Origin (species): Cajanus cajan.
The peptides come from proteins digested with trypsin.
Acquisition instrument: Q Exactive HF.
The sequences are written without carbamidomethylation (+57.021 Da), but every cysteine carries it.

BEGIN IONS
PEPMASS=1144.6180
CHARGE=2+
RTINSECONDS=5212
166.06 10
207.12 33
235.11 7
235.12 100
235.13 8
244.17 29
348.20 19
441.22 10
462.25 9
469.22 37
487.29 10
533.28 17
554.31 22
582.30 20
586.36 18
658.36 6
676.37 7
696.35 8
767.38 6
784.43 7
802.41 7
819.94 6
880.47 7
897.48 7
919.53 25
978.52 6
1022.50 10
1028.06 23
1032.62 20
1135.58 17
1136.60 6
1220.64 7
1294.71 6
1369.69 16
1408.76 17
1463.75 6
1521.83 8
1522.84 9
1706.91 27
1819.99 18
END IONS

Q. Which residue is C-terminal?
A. Lysine, symbol K.

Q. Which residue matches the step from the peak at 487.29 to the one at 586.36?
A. Difference 99.07, in line with valine (V) (residue mass 99.07).

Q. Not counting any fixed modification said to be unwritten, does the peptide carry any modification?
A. Negative.

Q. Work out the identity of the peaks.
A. 207.12: PH-CO internal, 235.11: b2, 235.12: PH internal, 244.17: y2, 348.20: PHI internal, 441.22: a4, 462.25: PHIN internal, 469.22: b4, 487.29: y5, 533.28: PHINA internal, 554.31: a5, 582.30: b5, 586.36: y6, 696.35: b6, 767.38: b7, 802.41: b14 2+, 880.47: b8, 919.53: y9, 1032.62: y10, 1294.71: y12, 1369.69: b12, 1408.76: y13, 1521.83: y14, 1522.84: y14 iso1, 1706.91: y16

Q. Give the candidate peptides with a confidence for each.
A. {"AYPHINAINFDLPHVVATAPK": "firm"}

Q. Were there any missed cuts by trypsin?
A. Missed sites: 0.

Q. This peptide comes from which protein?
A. 3'-hydroxy-N-methyl-(S)-coclaurine 4'-O-methyltransferase (KK1_031452, A0A151RWF1), residues 192 to 212.

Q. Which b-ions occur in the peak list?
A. b2, b4, b5, b6, b7, b8, b12 and b14.